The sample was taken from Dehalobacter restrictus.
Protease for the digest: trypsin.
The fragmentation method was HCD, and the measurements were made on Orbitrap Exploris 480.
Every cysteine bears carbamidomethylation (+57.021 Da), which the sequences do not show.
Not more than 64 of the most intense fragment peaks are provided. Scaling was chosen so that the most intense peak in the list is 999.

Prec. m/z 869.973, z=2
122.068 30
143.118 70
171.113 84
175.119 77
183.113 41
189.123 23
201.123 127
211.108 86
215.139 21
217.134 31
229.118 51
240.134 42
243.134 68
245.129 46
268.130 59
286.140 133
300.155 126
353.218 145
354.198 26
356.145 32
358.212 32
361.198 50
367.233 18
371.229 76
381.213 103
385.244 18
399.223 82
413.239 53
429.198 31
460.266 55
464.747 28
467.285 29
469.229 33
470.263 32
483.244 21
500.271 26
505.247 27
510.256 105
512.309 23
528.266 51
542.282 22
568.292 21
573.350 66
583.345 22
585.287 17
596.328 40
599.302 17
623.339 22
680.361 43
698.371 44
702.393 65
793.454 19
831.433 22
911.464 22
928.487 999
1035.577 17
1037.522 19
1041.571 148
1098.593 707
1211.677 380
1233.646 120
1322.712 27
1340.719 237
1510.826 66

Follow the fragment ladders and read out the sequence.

The neutral mass of the precursor (m/z 869.973, 2+) is 1737.931 Da.

y ions read from the C-terminal end; the starting point is water plus a proton (19.018):
y1 175.119: +156.101 = R
y2 361.198: +186.079 = W
y3 460.266: +99.068 = V
y4 573.350: +113.084 = L/I
y5 702.393: +129.043 = E
y6 831.433: +129.040 = E
y7 928.487: +97.054 = P
y8 1041.571: +113.084 = L/I
y9 1098.593: +57.022 = G
y10 1211.677: +113.084 = L/I
y11 1340.719: +129.042 = E
y13 1510.826: +170.107 = maybe A + V, or G + L/I; order not shown
Whole peptide (MH+) minus the last y ion: 228.11 = maybe D + L/I, or E + V, or M + P; order not shown

b series, N-terminal residue first, counted from a proton (1.007):
b2 229.118: +228.111 = maybe D + L/I, or E + V, or M + P; order not shown
b3 286.140: +57.022 = G
b4 399.223: +113.083 = L/I
b5 528.266: +129.043 = E
b7 698.371: +170.105 = maybe A + V, or G + L/I; order not shown

From these steps alone: {228.111}GLELGLPEELVWR. Leu and Ile weigh the same, so both are written L.

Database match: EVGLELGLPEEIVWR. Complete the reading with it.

EV accounts for the 228.111 gap (calc. 228.111).
Whole peptide: calculated 1737.930 Da, measured 1737.931.

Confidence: 0.99
What each peak is:
m/z 175.119: y1
m/z 361.198: y2
m/z 460.266: y3
m/z 573.350: y4
m/z 702.393: y5
m/z 831.433: y6
m/z 928.487: y7
m/z 464.747: y7^2
m/z 1041.571: y8
m/z 1098.593: y9
m/z 1211.677: y10
m/z 1340.719: y11
m/z 1510.826: y13
m/z 229.118: b2
m/z 286.140: b3
m/z 399.223: b4
m/z 528.266: b5
m/z 698.371: b7
m/z 911.464: y7-NH3
m/z 1322.712: y11-H2O
m/z 211.108: b2-H2O
m/z 268.130: b3-H2O
m/z 381.213: b4-H2O
m/z 510.256: b5-H2O
m/z 623.339: b6-H2O
m/z 680.361: b7-H2O
m/z 201.123: a2
m/z 371.229: a4
m/z 500.271: a5
m/z 143.118: int(GL-CO)
m/z 171.113: int(GL)
m/z 215.139: int(LE-CO)
m/z 243.134: int(LE)
m/z 300.155: int(GLE)
m/z 356.145: int(PEE)
m/z 413.239: int(GLEL)
m/z 469.229: int(LPEE)